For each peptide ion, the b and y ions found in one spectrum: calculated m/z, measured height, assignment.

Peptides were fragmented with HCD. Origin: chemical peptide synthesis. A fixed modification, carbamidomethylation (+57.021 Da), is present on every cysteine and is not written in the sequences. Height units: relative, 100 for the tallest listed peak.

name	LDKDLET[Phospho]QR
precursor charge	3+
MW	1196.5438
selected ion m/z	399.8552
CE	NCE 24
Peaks
175.119: 12 y1
229.118: 7 b2
303.178: 30 y2
357.213: 4 b3
357.687: 10 b6(2+)
472.240: 14 b4
484.192: 6 y3
485.224: 42 y7(2+)
542.737: 100 y8(2+)
585.324: 10 b5
613.234: 7 y4
726.318: 11 y5
841.345: 21 y6

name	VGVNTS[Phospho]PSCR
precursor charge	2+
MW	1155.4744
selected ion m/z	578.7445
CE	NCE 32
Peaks
157.097: 22 b2
175.119: 19 y1
256.166: 18 b3
335.150: 11 y2
370.208: 11 b4
422.182: 7 y3
451.165: 7 y7(2+)
519.234: 100 y4
686.233: 14 y5
787.280: 18 y6
901.323: 32 y7
1057.413: 10 y9

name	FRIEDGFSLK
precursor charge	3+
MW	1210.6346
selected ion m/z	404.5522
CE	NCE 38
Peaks
147.113: 81 y1
260.197: 33 y2
304.177: 100 b2
347.229: 58 y3
417.261: 20 b3
494.297: 11 y4
546.303: 19 b4
551.319: 14 y5
661.330: 30 b5
666.346: 6 y6
718.352: 23 b6

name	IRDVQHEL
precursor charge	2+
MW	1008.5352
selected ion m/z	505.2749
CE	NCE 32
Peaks
132.102: 4 y1
261.145: 2 y2
270.192: 3 b2
306.677: 3 b5(2+)
375.206: 59 b6(2+)
385.219: 8 b3
398.203: 12 y3
439.728: 65 b7(2+)
448.733: 23 y7(2+)
484.288: 7 b4
612.346: 100 b5
740.357: 2 y6
749.405: 27 b6
896.458: 2 y7

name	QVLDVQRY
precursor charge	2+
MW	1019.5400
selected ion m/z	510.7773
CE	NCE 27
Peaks
182.081: 55 y1
228.134: 18 b2
338.182: 12 y2
397.214: 12 y6(2+)
420.240: 17 b7(2+)
466.241: 36 y3
565.309: 36 y4
680.336: 72 y5
793.420: 100 y6
839.473: 10 b7
892.489: 8 y7

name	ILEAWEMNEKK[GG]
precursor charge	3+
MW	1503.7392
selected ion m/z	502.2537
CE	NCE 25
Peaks
227.175: 100 b2
261.156: 30 y1
316.672: 5 y4(2+)
356.218: 26 b3
382.192: 11 y5(2+)
389.251: 19 y2
427.255: 11 b4
446.713: 3 y6(2+)
518.293: 19 y3
539.753: 59 y7(2+)
575.271: 27 y8(2+)
613.334: 9 b5
632.336: 75 y4
639.793: 73 y9(2+)
696.335: 77 y10(2+)
742.377: 30 b6
763.377: 91 y5
892.419: 77 y6
1078.499: 26 y7
1149.536: 12 y8

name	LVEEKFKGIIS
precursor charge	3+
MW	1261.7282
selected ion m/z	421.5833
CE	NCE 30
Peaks
106.050: 100 y1
213.160: 51 b2
219.134: 23 y2
342.202: 5 b3
461.274: 6 y8(2+)
466.266: 9 b8(2+)
471.245: 2 b4
517.334: 6 y5
522.808: 9 b9(2+)
525.795: 10 y9(2+)
575.329: 21 y10(2+)
599.340: 2 b5
664.403: 13 y6
746.408: 2 b6
792.498: 6 y7
874.503: 2 b7
921.540: 6 y8
931.525: 24 b8
1044.609: 9 b9

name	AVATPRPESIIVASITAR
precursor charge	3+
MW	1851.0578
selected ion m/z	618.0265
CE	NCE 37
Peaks
171.113: 43 b2
175.119: 22 y1
242.150: 11 b3
246.156: 6 y2
343.198: 5 b4
347.204: 14 y3
460.288: 15 y4
547.320: 56 y5
596.352: 3 b6
618.357: 100 y6
717.425: 61 y7
753.438: 2 b15(2+)
755.441: 38 y14(2+)
805.965: 15 y15(2+)
822.447: 5 b8
830.509: 20 y8
841.483: 92 y16(2+)
891.018: 1 y17(2+)
909.479: 29 b9
943.594: 1 y9
1022.563: 52 b10
1030.625: 4 y10
1135.647: 22 b11
1256.721: 15 y12

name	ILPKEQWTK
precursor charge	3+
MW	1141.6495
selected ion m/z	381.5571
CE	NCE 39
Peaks
147.113: 100 y1
227.175: 12 b2
248.160: 52 y2
410.222: 8 y6(2+)
434.240: 48 y3
458.748: 10 y7(2+)
562.298: 19 y4
691.341: 53 y5
819.436: 49 y6
916.489: 6 y7

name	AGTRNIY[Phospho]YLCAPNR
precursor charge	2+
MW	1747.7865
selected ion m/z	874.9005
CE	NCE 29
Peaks
175.119: 30 y1
386.215: 100 y3
457.252: 51 y4
500.258: 35 b5
613.342: 19 b6
617.282: 31 y5
730.366: 10 y6
810.871: 24 y12(2+)
839.382: 17 y13(2+)
893.430: 18 y7
1019.435: 8 b8
1132.519: 28 b9
1136.459: 25 y8
1249.544: 19 y9
1292.549: 22 b10
1363.586: 85 y10
1574.682: 6 b13